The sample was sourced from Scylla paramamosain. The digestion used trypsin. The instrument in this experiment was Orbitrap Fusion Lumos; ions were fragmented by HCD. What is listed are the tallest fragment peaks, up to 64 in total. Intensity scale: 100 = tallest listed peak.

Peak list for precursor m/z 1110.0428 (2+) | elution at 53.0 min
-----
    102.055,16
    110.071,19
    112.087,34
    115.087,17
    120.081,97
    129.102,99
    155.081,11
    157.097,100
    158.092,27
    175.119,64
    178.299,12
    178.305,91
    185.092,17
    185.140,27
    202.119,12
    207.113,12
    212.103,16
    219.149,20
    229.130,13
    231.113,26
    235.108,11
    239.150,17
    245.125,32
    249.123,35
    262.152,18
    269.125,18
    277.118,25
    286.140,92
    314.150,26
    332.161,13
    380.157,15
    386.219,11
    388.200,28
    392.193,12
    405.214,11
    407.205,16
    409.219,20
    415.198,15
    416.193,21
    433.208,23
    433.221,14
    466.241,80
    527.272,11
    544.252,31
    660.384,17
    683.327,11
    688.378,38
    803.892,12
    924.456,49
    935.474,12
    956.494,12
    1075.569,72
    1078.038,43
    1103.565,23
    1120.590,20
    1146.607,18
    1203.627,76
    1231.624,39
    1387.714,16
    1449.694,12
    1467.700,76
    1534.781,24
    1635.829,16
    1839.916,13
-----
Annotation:
ion	m/z
y1 +R	175.119
y2 +S	262.152
y3 +F	409.219
b2 +GV	157.097
b3 +E	286.140
b4 +F	433.208
b6 +VR	688.378
b10	956.494
b11 +F	1103.565
b12 +Q	1231.624
y1-17	158.092
y2-17	245.125
y3-17	392.193
y8-64	924.456
y14-64	1467.700
b4-18	415.198
a2	129.102
a4	405.214
a6	660.384
a11	1075.569
a12	1203.627
parent-64^2	1078.038
internal PGG	212.103
internal PGGG	269.125
internal PSF-18	314.150
internal PSF	332.161
internal PGGGF	416.193
internal PGGGFQ	544.252
immonium E	102.055
immonium R-17	112.087
immonium F	120.081
Candidate: GVEFVRPGGGFQPSFTM[Oxidation]FSR 0.99
Modified residues: oxidation on M17
Calculated mass: 2218.0630 Da
Explained intensity: 64%
Bonds covered: 10 of 19
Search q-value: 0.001
Protein's organism: Scylla paramamosain
Precursor neutral mass: 2218.071 Da
Order taken from the database: G1-V2, V5-R6, P7-G10, P13-M17